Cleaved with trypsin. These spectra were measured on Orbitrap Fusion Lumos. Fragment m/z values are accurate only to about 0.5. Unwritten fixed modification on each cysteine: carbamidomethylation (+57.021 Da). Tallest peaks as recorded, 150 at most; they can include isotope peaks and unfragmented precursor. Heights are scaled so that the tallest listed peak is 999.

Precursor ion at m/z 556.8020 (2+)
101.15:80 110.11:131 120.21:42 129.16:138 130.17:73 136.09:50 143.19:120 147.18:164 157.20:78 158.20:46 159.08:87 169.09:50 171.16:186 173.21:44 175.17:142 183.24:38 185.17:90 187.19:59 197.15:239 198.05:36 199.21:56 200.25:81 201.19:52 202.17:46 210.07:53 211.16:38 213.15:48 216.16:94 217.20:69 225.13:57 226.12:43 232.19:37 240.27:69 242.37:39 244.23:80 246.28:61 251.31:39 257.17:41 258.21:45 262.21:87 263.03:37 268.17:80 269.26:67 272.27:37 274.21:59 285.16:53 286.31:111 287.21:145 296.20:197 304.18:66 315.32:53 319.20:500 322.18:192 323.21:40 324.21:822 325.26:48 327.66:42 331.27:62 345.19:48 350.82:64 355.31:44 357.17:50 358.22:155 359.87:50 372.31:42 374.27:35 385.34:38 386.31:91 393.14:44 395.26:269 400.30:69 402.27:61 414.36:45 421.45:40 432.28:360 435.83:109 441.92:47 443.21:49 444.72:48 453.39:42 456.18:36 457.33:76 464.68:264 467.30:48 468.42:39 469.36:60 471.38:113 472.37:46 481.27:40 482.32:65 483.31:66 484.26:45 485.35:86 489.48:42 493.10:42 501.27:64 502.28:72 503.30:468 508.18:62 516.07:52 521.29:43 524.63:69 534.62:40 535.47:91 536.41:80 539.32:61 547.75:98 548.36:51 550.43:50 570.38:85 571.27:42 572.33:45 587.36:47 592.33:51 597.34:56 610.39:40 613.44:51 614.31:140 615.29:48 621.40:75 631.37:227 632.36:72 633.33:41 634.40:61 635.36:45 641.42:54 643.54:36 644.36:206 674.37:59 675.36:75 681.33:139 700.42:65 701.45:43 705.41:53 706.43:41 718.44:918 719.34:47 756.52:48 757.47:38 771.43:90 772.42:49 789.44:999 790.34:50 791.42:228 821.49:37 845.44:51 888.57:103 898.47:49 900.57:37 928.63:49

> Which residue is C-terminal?
Lysine (K).

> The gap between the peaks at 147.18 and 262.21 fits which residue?
The gap is 115.03, which matches aspartate (D), residue mass 115.03.

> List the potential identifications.
1. (-17.03)-QIVASQAIGDK [0.99]

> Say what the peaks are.
y8 = 789.44, y7 = 718.44, b3 = 324.21, y3 = 319.20, y5 = 503.30, y4 = 432.28, b4 = 395.26, a2 = 197.15, y6 = 631.37, a3 = 296.20, y1 = 147.18, y6-NH3 = 614.31, b7 = 681.33, y1-H2O = 129.16, y9 = 888.57, prec-H2O^2 = 547.75, y8-H2O = 771.43, y2 = 262.21, y5-H2O = 485.35, y6 M+1 = 632.36, b5 = 482.32, y7-H2O = 700.42, b2 = 225.13, b6-H2O = 592.33, y8 M+1 = 790.34, y6-NH3 M+1 = 615.29, y7 M+1 = 719.34, b6 = 610.39